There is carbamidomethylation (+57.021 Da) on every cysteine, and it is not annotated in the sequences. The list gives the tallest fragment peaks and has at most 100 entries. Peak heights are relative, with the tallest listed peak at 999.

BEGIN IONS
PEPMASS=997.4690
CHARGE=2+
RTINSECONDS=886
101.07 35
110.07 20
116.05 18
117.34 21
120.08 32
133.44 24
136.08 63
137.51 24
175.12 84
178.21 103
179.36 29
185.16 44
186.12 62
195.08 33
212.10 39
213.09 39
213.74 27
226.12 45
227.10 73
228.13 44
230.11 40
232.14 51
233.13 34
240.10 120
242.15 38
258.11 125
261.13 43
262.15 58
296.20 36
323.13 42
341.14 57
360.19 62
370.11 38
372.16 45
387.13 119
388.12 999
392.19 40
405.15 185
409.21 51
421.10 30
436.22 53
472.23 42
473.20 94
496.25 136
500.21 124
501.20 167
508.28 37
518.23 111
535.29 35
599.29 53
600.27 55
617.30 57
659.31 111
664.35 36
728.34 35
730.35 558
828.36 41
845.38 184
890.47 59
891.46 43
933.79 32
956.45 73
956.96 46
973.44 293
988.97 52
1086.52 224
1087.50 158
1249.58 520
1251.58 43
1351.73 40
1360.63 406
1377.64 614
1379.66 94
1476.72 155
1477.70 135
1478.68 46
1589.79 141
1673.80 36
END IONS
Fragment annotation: 175.12 -> y1 | 262.15 -> y2 | 496.25 -> y4 | 659.31 -> y5 | 730.35 -> y6 | 845.38 -> y7 | 973.44 -> y8 | 1086.52 -> y9 | 1249.58 -> y10 | 1377.64 -> y11 | 1476.72 -> y12 | 1589.79 -> y13 | 258.11 -> b2 | 405.15 -> b3 | 518.23 -> b4 | 617.30 -> b5 | 392.19 -> y3-NH3 | 1360.63 -> y11-NH3 | 240.10 -> b2-H2O | 341.14 -> b3-CH4SO | 387.13 -> b3-H2O | 388.12 -> b3-NH3 | 500.21 -> b4-H2O | 501.20 -> b4-NH3 | 599.29 -> b5-H2O | 600.27 -> b5-NH3 | 101.07 -> a1 | 230.11 -> a2 | 228.13 -> internal-VQ | 233.13 -> internal-M[+15.9949]L-CO | 242.15 -> internal-LQ | 261.13 -> internal-M[+15.9949]L | 360.19 -> internal-M[+15.9949]LV | 120.08 -> F immonium | 136.08 -> Y immonium
Call: QEM[+15.9949]LVQYLQDAYSFSR
Confidence: 0.99
Modifications: oxidation on M3
Chemical formula: C88H132N22O29S
Calculated mass: 1992.9251 Da
Explained intensity: 74%
Cleavages seen: 13 of 15
Residues the ladder does not order: Q1-E2, S13-F14

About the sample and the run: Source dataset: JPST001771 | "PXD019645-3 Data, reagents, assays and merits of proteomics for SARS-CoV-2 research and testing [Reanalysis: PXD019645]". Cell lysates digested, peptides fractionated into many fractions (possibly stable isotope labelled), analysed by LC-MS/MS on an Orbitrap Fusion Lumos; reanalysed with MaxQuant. Sample details: material: cells. Peptides were produced with trypsin as the protease. Run on Orbitrap Fusion Lumos.